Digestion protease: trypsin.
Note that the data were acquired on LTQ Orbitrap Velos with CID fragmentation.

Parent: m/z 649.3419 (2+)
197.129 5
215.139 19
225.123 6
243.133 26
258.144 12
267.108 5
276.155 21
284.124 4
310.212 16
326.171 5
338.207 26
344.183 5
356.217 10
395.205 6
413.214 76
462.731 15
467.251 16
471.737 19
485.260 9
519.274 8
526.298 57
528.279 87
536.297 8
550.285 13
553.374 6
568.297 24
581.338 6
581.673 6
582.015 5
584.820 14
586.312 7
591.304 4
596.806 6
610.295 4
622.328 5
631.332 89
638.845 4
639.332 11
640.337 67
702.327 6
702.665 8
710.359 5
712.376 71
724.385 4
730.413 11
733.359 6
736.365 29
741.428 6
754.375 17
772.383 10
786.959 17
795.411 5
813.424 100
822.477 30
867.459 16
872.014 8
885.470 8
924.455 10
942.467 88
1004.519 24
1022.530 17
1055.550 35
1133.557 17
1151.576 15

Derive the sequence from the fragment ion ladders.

Precursor m/z 649.3419, charge 2+, neutral mass 1296.669 Da.

Reading from the C-terminal end, the y series starts at water plus a proton (19.018):
y2 276.155: +257.137 = a gap that may be E + K, or R + T (this step gives no order)
y3 413.214: +137.059 = H
y4 526.298: +113.084 = L/I
y5 712.376: +186.078 = W
y6 813.424: +101.048 = T
y7 942.467: +129.043 = E
y8 1055.550: +113.083 = L/I
Difference between MH+ and the last y ion: 242.13 = a gap that may be E + L/I, or K + N (this step gives no order)

The b ladder begins at 1.007 (a proton) and is read from the N-terminus:
b2 243.133: +242.126 = a gap that may be E + L/I, or K + N (this step gives no order)
b3 356.217: +113.084 = L/I
b4 485.260: +129.043 = E
b5 586.312: +101.052 = T
b6 772.383: +186.071 = W
b7 885.470: +113.087 = L/I
b8 1022.530: +137.060 = H
b9 1151.576: +129.046 = E
Between the last b ion and the whole peptide (MH+ - H2O): 128.09 = K

Together the steps give (242.126 Da)LETWLHEK, with each open stretch written as its mass. I and L are not distinguished.

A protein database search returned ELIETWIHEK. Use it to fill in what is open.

The gap of 242.126 is EL, calculated 242.127.
The peptide's calculated mass is 1296.671 Da.

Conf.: 0.99
Ions assigned: 276.155 y2, 413.214 y3, 526.298 y4, 712.376 y5, 813.424 y6, 942.467 y7, 471.737 y7^2, 1055.550 y8, 528.279 y8^2, 584.820 y9^2, 243.133 b2, 356.217 b3, 485.260 b4, 586.312 b5, 772.383 b6, 885.470 b7, 1022.530 b8, 1151.576 b9, 258.144 y2-H2O, 395.205 y3-H2O, 795.411 y6-H2O, 924.455 y7-H2O, 462.731 y7-H2O^2, 519.274 y8-H2O^2, 225.123 b2-H2O, 338.207 b3-H2O, 467.251 b4-H2O, 568.297 b5-H2O, 754.375 b6-H2O, 867.459 b7-H2O, 1004.519 b8-H2O, 1133.557 b9-H2O, 215.139 a2, 640.337 parent-H2O^2, 267.108 internal HE, 326.171 internal IET-H2O, 344.183 internal IET